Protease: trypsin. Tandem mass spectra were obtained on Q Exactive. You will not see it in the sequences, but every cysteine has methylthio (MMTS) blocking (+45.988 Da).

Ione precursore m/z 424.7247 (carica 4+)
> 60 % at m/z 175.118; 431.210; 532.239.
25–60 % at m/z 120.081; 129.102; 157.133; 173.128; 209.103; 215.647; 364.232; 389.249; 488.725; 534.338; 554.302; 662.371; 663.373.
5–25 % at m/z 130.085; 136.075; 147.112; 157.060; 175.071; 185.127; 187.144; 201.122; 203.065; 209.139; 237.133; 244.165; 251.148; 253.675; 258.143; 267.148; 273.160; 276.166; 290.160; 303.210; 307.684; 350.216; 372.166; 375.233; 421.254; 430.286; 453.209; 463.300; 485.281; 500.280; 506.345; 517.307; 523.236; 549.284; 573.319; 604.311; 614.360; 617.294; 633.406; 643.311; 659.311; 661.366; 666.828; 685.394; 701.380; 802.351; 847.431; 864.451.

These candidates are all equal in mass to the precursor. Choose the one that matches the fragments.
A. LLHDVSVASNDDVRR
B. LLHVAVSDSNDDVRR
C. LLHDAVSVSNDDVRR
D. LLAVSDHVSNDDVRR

B.

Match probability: 99%
Ions assigned:
431.210 y7++
175.118 y1+
532.239 y9++
364.232 b3+
534.338 b5+
215.647 y3++
488.725 y8++
463.300 b4+
273.160 y4++
430.286 y3+
350.216 int. LHV
421.254 int. LHVA
506.345 a5+
666.828 y12++
633.406 b6+
617.294 y11++
523.236 y9-H2O++
643.311 y5-NH3+
258.143 int. AVS